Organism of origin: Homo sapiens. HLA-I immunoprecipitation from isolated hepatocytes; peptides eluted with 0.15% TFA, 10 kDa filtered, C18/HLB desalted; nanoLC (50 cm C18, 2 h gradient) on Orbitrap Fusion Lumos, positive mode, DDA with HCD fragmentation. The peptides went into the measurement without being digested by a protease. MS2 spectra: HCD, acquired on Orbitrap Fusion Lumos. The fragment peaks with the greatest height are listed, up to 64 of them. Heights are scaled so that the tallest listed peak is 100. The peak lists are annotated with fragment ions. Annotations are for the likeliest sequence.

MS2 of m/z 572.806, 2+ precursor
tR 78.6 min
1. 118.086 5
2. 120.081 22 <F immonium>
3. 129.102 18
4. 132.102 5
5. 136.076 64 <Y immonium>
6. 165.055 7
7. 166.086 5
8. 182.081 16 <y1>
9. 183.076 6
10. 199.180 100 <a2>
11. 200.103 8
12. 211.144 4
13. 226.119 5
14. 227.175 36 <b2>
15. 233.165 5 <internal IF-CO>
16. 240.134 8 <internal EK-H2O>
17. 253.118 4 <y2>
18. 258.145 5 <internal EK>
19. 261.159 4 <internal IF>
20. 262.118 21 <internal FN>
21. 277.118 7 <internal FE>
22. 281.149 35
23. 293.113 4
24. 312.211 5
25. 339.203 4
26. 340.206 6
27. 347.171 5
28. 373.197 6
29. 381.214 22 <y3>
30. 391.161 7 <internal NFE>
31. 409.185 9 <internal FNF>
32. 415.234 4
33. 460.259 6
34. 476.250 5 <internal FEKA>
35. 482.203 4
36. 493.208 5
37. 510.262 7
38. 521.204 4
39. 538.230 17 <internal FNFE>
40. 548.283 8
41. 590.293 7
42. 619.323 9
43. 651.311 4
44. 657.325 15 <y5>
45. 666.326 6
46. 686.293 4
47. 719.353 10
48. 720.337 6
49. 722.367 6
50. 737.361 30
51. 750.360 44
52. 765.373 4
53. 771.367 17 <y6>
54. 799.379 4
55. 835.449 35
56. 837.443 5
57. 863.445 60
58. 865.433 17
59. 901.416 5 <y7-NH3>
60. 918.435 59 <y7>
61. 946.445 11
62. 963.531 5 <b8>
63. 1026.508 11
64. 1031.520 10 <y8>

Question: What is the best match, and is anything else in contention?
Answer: IIFNFEKAY (very strong)